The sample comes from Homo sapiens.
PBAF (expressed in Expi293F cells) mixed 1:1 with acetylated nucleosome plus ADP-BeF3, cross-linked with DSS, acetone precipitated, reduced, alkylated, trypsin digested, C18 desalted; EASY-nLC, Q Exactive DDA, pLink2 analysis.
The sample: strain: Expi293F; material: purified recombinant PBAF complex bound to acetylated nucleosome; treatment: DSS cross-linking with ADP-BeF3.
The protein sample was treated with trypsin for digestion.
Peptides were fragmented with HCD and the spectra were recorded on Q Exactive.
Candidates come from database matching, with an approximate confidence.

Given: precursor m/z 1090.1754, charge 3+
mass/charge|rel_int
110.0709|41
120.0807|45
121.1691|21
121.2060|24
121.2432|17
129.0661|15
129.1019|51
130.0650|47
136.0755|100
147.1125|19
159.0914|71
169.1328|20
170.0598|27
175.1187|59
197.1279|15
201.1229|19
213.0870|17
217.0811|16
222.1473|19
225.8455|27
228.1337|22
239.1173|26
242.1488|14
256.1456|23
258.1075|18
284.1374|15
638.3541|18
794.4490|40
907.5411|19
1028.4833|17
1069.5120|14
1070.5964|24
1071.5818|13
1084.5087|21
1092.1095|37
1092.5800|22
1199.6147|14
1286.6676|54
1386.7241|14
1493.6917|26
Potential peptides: {"WPPDETGEYYM(+15.99)LQEQVSEYLGVTSFKR": "90%"}
Intensity explained: 53%; Backbone bonds with an ion: 7 of 26; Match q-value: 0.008; Source protein: PHD finger protein 10 (PHF10, Q8WUB8); Residues: 79-105; Taxon: Homo sapiens
Explained peaks: {"136.08": "immonium Y", "159.09": "immonium W", "175.12": "y1", "1286.67": "y11", "120.08": "immonium F", "794.45": "y7", "1070.60": "y9", "256.15": "a2", "228.13": "internal-QV", "1084.51": "precursor-NH3+++", "201.12": "internal-VT", "907.54": "y8", "638.35": "y5", "258.11": "internal-QE", "213.09": "internal-PD", "217.08": "internal-SE", "284.14": "b2", "242.15": "internal-LQ"}